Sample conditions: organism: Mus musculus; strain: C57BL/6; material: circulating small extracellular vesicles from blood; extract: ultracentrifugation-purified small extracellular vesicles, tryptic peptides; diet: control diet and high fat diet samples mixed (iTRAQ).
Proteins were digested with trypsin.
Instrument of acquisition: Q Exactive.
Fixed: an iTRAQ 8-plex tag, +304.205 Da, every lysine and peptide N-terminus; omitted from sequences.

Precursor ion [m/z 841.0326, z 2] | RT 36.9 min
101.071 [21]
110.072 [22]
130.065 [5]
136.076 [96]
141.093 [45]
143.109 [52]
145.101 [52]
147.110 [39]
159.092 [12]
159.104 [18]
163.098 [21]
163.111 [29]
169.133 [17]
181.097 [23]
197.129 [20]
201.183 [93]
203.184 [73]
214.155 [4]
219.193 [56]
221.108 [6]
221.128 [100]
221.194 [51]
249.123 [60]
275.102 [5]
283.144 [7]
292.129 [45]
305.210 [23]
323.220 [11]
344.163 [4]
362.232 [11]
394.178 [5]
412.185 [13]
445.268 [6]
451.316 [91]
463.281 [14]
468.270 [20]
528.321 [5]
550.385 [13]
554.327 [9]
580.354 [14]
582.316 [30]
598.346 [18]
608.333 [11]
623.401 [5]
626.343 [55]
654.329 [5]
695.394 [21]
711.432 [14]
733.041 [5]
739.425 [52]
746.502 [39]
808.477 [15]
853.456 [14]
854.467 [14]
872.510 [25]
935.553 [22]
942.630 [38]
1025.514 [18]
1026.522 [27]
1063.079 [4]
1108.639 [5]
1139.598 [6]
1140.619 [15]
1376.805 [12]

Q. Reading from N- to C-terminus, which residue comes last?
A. K, lysine.

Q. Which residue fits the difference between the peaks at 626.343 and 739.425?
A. The spacing comes out at 113.082. That corresponds to leucine or isoleucine (L/I), residue mass 113.084.

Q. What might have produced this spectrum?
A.
1) GTYIPVPVVK [0.99]

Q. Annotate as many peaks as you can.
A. 136.08 is immonium Y, 451.32 is y1, 626.34 is b3, 739.43 is b4, 746.50 is y4, 942.63 is y6, 305.21 is cleaved tag, 935.55 is b6, 598.35 is a3, 463.28 is b2, 711.43 is a4, 550.39 is y2, 608.33 is b3-H2O, 362.23 is b1, 445.27 is b2-H2O

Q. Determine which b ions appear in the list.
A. b1, b2, b3, b4 and b6.